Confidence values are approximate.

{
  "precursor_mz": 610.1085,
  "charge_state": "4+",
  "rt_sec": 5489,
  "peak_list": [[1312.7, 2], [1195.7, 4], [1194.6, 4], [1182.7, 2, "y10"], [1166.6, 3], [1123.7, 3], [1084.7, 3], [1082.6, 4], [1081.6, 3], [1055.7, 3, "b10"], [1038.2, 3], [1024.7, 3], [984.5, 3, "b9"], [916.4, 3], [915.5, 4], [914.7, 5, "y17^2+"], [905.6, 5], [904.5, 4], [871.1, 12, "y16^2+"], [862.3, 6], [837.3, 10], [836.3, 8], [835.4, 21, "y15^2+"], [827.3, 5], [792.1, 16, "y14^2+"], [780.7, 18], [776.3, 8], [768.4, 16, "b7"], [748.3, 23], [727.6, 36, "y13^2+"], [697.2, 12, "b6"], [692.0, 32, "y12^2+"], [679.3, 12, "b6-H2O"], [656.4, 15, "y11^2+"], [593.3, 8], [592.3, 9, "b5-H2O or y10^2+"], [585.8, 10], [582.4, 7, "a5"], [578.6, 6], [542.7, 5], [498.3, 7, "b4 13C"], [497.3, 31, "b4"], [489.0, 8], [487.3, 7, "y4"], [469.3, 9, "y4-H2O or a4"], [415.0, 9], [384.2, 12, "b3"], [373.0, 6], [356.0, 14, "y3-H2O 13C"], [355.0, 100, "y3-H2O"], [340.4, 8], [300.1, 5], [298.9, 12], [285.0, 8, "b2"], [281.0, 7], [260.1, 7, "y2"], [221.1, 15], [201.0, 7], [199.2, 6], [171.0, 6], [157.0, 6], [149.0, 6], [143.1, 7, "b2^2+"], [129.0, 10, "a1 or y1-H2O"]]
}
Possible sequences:
1) RQVLLSASEAAEVILRVDNIIK 0.99
Explained intensity: 62%; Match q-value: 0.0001; Species: Xenopus laevis; Measured neutral mass: 2436.405 Da; Stretches of unproven order: R1-Q2, V13-D18, N19-I20, I21-K22

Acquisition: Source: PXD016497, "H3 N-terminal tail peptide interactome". The origin of the sample is Xenopus laevis. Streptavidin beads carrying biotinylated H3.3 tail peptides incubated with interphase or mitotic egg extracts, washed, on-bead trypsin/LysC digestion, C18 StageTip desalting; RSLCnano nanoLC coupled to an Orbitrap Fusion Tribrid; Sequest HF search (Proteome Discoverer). Sample details: material: egg extract; extract: biotinylated H3.3 N-terminal tail peptide pull-down, streptavidin beads. Digestion: trypsin. Fragmentation method: HCD. MS2 resolution: low (0.5 m/z tolerance).